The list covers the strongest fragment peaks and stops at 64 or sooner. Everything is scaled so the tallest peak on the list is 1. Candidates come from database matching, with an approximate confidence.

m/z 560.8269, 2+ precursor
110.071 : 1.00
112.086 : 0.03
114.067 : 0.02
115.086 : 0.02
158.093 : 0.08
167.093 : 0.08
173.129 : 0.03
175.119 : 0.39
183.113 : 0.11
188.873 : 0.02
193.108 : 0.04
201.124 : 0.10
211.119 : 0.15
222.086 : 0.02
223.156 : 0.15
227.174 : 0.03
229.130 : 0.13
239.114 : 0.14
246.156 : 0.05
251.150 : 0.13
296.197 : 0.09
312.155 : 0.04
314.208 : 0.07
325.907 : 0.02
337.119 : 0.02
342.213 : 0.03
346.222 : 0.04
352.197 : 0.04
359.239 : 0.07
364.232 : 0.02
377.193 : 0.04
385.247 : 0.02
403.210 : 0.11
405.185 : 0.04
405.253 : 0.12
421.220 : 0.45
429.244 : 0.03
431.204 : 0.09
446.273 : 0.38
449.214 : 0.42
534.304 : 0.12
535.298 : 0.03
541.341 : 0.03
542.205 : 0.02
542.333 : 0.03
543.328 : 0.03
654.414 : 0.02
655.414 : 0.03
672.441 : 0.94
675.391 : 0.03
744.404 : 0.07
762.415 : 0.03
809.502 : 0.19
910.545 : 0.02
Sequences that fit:
1. [Gln->pyro-Glu]-QVTHLLSLAR (confidence 0.99)
Explained intensity: 89%; Bond coverage: 7 of 9; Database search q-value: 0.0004; Source protein: DNA repair and recombination protein RadB (radB, A0A6C0UUY7); Neutral mass: 1119.639 Da; Order taken from the database: Q1-V2
Assignments: 110.071 = imm(H), 112.086 = imm(R-NH3), 158.093 = y1-NH3, 173.129 = int. VT-CO, 175.119 = y1, 183.113 = a2, 201.124 = int. VT, 211.119 = int. TH-CO, 223.156 = int. HL-CO, 227.174 = int. LL, 229.130 = y2-NH3, 239.114 = int. TH, 246.156 = y2, 251.150 = int. HL, 296.197 = int. LLS-H2O, 312.155 = b3, 314.208 = int. LLS, 342.213 = y3-NH3, 352.197 = int. THL, 359.239 = y3, 364.232 = int. HLL, 385.247 = int. LSLA, 405.253 = y7++, 421.220 = a4, 429.244 = y4-NH3, 431.204 = b4-H2O, 446.273 = y4, 449.214 = b4, 541.341 = y5-H2O, 542.333 = y5-NH3, 655.414 = y6-NH3, 672.441 = y6, 744.404 = b7-H2O, 762.415 = b7, 809.502 = y7, 910.545 = y8

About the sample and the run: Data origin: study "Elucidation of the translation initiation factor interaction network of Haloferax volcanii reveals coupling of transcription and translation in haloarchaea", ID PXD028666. Species of origin: Haloferax volcanii. Sample conditions: material: cytoplasmic extract, nickel affinity eluate; extract: His6-tag co-affinity isolation, tryptic digest. Proteolytic enzyme: trypsin. Acquisition: HCD on LTQ Orbitrap Velos.